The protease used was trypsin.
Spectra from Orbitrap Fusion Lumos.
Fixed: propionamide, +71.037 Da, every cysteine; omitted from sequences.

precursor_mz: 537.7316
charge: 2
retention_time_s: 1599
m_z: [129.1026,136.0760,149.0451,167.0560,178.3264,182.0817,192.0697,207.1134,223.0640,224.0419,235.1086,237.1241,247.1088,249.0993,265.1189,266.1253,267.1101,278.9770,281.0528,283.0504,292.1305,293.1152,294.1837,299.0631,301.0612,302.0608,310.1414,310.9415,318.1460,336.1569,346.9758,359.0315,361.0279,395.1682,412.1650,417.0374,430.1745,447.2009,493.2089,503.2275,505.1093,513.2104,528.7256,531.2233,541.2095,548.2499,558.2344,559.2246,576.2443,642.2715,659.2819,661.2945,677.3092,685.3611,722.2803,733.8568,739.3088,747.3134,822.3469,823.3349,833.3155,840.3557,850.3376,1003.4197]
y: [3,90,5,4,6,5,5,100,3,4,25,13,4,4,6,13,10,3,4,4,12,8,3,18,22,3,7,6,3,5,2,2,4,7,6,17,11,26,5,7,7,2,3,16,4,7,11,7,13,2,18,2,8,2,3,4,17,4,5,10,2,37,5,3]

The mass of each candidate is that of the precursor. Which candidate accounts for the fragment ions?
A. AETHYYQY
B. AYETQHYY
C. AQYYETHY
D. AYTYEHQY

AYTYEHQY (D).

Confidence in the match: almost certain, 99%
Peak identities:
- 207.1134: a2+
- 136.0760: imm(Y)
- 840.3557: y6+
- 447.2009: y3+
- 235.1086: b2+
- 739.3088: y5+
- 531.2233: internal TYEH
- 576.2443: y4+
- 237.1241: internal YT-CO
- 266.1253: internal HQ
- 292.1305: y2-H2O+
- 558.2344: y4-H2O+
- 430.1745: y3-NH3+
- 267.1101: internal EH
- 823.3349: y6-NH3+
- 293.1152: y2-NH3+
- 310.1414: y2+
- 395.1682: internal EHQ
- 412.1650: y6-NH3++
- 265.1189: internal YT
- 493.2089: y7-H2O++
- 822.3469: y6-H2O+
- 182.0817: y1+
- 336.1569: b3+
- 249.0993: internal EH-H2O
- 747.3134: b6-H2O+
- 247.1088: internal YT-H2O
- 722.2803: y5-NH3+
- 318.1460: b3-H2O+
- 1003.4197: y7+
- 528.7256: parent-H2O++